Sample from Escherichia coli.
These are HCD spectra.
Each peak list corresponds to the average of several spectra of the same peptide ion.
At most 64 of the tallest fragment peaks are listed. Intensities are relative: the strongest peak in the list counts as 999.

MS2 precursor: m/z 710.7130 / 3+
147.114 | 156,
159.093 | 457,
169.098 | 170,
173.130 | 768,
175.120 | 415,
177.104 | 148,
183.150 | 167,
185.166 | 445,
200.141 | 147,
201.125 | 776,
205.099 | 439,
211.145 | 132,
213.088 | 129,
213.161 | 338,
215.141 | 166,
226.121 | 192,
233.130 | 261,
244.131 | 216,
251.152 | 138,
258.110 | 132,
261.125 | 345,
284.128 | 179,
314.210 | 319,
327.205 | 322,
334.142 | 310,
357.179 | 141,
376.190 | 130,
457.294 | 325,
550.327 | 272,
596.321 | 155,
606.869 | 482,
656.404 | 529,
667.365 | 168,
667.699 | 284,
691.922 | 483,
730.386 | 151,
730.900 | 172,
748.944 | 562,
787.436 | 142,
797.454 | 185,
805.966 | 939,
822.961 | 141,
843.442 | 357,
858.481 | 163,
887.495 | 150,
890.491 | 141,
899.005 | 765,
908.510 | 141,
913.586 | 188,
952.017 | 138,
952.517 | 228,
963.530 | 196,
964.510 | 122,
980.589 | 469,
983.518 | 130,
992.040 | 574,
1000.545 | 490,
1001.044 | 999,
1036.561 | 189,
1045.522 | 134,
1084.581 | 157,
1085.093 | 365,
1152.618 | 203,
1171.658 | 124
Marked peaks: y1 at 175.12 | y7 at 913.59 | y7(2+) at 457.29 | y9(2+) at 550.33 | y10(2+) at 606.87 | y11(2+) at 656.40 | y12(2+) at 691.92 | y13(2+) at 748.94 | y14(2+) at 805.97 | y15(2+) at 899.01 | y16(2+) at 963.53 | y17(2+) at 992.04 | b2 at 205.10 | b3 at 334.14 | y14-NH3(2+) at 797.45 | y15-NH3(2+) at 890.49 | y17-NH3(2+) at 983.52 | a2 at 177.10 | internal-GEP at 284.13 | imm(W) at 159.09
Top candidate: FGEWNNAVIGEPLKPFRR (99%)
Modified residues: none
Molecular formula: C99H148N28O25
Matched intensity: 41%
Backbone bonds with an ion: 11 of 17
Stretches of unproven order: G10-E11, P12-R17